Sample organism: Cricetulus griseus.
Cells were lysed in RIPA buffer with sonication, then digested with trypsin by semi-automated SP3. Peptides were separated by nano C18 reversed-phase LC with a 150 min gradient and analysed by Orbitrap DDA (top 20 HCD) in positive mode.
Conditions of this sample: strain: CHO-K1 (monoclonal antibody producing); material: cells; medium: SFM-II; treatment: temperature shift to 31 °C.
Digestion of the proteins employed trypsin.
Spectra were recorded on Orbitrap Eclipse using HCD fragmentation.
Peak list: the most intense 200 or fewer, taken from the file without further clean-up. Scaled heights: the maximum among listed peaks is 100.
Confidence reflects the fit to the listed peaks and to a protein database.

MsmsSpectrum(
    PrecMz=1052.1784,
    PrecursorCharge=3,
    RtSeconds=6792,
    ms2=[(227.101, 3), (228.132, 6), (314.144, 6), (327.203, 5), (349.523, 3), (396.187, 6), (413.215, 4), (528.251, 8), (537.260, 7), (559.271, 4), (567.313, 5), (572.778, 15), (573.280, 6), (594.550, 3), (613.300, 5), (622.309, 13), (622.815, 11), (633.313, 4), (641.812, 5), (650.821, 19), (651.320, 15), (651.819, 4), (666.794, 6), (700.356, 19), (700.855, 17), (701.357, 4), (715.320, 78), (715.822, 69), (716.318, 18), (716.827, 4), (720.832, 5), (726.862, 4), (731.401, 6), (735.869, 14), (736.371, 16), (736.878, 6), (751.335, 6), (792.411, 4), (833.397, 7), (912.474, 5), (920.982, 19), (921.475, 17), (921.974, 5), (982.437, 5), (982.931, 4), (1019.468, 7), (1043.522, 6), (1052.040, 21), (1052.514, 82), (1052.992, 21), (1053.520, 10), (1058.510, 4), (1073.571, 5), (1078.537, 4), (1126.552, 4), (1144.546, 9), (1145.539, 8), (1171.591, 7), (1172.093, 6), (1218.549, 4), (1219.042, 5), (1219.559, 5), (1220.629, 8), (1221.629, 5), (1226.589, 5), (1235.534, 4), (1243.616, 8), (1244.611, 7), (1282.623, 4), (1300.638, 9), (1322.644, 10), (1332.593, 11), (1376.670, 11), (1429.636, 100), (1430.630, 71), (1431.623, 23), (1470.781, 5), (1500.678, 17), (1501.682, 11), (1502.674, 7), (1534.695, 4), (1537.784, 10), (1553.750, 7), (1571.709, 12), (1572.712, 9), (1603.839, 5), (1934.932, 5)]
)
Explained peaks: internal AVG = 228.13, b(3) = 314.14, internal AVGV = 327.20, b(4)-NH3 = 396.19, b(4) = 413.22, y(4)-H2O = 559.27, y(12) 2+ = 666.79, y(13) 2+ = 715.32, y(13) 2+ isotope = 715.82, y(13) 2+ 2nd isotope = 716.32, y(7) = 833.40, y(9) = 1019.47, b(11)-H2O = 1126.55, b(11) = 1144.55, b(11) isotope = 1145.54, b(12)-NH3 = 1226.59, y(11) = 1235.53, b(12) = 1243.62, b(12) isotope = 1244.61, b(13)-H2O = 1282.62, b(13) = 1300.64, y(12) = 1332.59, y(13) = 1429.64, y(13) isotope = 1430.63, y(13) 2nd isotope = 1431.62, y(14) = 1500.68, y(14) isotope = 1501.68, y(14) 2nd isotope = 1502.67, y(15) = 1571.71, y(15) isotope = 1572.71
Potential peptides:
1) QNAVTDLTTEAVGVAIAAPPSEGEANAELC[Carbamidomethyl]R (0.90)
PTMs: carbamidomethylation on C30
Elemental formula: C131H216N38O50S
Calculated mass: 3153.5248 Da
Backbone bonds with an ion: 12 of 30